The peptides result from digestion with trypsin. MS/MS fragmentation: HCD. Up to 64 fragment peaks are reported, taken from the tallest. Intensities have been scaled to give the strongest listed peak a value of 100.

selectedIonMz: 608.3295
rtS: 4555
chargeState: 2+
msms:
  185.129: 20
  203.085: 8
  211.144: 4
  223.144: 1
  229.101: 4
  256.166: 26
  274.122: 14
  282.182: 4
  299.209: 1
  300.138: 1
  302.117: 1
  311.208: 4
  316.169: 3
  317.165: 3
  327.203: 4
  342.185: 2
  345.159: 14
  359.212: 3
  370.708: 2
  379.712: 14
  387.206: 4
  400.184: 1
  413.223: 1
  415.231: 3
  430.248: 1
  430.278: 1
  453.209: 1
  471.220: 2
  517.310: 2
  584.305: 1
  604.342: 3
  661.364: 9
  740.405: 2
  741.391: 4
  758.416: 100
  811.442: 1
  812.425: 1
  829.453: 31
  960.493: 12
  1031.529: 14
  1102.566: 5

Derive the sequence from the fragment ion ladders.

With a charge of 2+, the precursor at m/z 608.3295 amounts to 1214.644 Da as a neutral molecule.

In the y series, reading runs from the C-terminus and begins at water plus a proton (19.018):
y ion 430.278: +411.260 = a gap, left open
y ion 517.310: +87.032 = S
y ion 604.342: +87.032 = S
y ion 661.364: +57.022 = G
y ion 758.416: +97.052 = P
y ion 829.453: +71.037 = A
y ion 960.493: +131.040 = M
y ion 1031.529: +71.036 = A
y ion 1102.566: +71.037 = A
Going from the last y ion to the whole peptide (MH+): 113.09 = L/I

Start at 1.007 (a proton) and follow the b series from the N-terminus:
b2 185.129: +184.122 = a mass that would fit A + L/I
b3 256.166: +71.037 = A
b4 387.206: +131.040 = M

Sequence with mass gaps: LAAMAPGSS{411.260}. Leu and Ile weigh the same, so both are written L.

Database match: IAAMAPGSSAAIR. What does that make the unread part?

AAIR accounts for the 411.260 gap (calc. 411.259).
Its calculated mass is 1214.644 Da, and the precursor gives 1214.644.

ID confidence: 0.99
Assigned peaks: 185.13 is b2+, 203.09 is int. AM, 256.17 is b3+, 274.12 is int. AAM, 300.14 is int. MAP, 345.16 is int. AAMA, 359.21 is a4+, 370.71 is y8-H2O++, 379.71 is y8++, 387.21 is b4+, 400.18 is int. PGSSA, 415.23 is y9++, 430.28 is y4+, 471.22 is int. PGSSAA, 517.31 is y5+, 604.34 is y6+, 661.36 is y7+, 740.41 is y8-H2O+, 741.39 is y8-NH3+, 758.42 is y8+, 811.44 is y9-H2O+, 812.43 is y9-NH3+, 829.45 is y9+, 960.49 is y10+, 1031.53 is y11+, 1102.57 is y12+